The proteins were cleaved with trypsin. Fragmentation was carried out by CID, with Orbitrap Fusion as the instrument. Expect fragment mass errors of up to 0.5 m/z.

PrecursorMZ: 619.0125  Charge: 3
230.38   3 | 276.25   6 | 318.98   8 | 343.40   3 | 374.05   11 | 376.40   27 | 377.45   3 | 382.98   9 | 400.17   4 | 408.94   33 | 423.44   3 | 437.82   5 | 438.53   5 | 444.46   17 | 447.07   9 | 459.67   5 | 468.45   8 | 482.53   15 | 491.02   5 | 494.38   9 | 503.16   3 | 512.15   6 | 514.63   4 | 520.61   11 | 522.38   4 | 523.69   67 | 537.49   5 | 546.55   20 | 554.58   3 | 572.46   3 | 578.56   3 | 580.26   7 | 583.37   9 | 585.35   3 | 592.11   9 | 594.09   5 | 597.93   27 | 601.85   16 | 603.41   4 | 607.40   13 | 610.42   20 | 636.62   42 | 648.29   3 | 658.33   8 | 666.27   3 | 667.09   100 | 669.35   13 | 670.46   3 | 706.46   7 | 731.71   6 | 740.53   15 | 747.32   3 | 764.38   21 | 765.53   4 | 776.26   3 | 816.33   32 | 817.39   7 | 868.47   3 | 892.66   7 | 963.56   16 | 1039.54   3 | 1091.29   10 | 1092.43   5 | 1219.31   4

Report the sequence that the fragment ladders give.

The precursor, m/z 619.0125 with charge state 3+, has neutral mass 1854.016 Da.

In the y series, reading runs from the C-terminus and begins at water plus a proton (19.018):
y1 376.40: +357.38 = K(+229.16)
y2 523.69: +147.29 = tentatively F, or M(+15.99)
y3 636.62: +112.93 = L/I
y4 764.38: +127.76 = Q
y5 892.66: +128.28 = Q
y6 1039.54: +146.88 = F
From the last y ion to the intact peptide (MH+): 815.48 = a stretch that the mass alone does not identify

b ladder (N-terminus first), start = proton (1.007):
b1 343.40: +342.39 = L/I with the terminal +229.16
b2 444.46: +101.06 = T
b4 669.35: +224.89 = a gap consistent with P + Q
b5 816.33: +146.98 = tentatively F, or M(+15.99)
b6 963.56: +147.23 = F

So far the sequence reads (tmt)-LT[gap 224.89][gap 146.98]FQQL[gap 147.29]K(tmt), with masses in place of the unread parts. Leu and Ile weigh the same, so both are written L.

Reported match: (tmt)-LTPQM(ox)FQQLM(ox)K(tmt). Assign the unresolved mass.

PQ weighs 225.111, for the gap of 224.89.
M(ox) weighs 147.035, for the gap of 146.98.
M(ox) weighs 147.035, for the gap of 147.29.
Total: 1854.015 Da calculated, 1854.016 Da from the precursor.

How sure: very high, 99%
Peak labels: [(343.40, "b1"), (376.40, "y1"), (377.45, "y1 isotope"), (382.98, "y4^2+"), (408.94, "b5^2+"), (444.46, "b2"), (447.07, "y5^2+"), (482.53, "b6^2+"), (520.61, "y6^2+"), (523.69, "y2"), (546.55, "b7^2+"), (594.09, "y7^2+"), (610.42, "b8^2+"), (636.62, "y3"), (667.09, "b9^2+"), (669.35, "b4"), (670.46, "b4 isotope"), (706.46, "y9^2+"), (740.53, "b10^2+"), (764.38, "y4"), (765.53, "y4 isotope"), (816.33, "b5"), (817.39, "b5 isotope"), (892.66, "y5"), (963.56, "b6"), (1039.54, "y6")]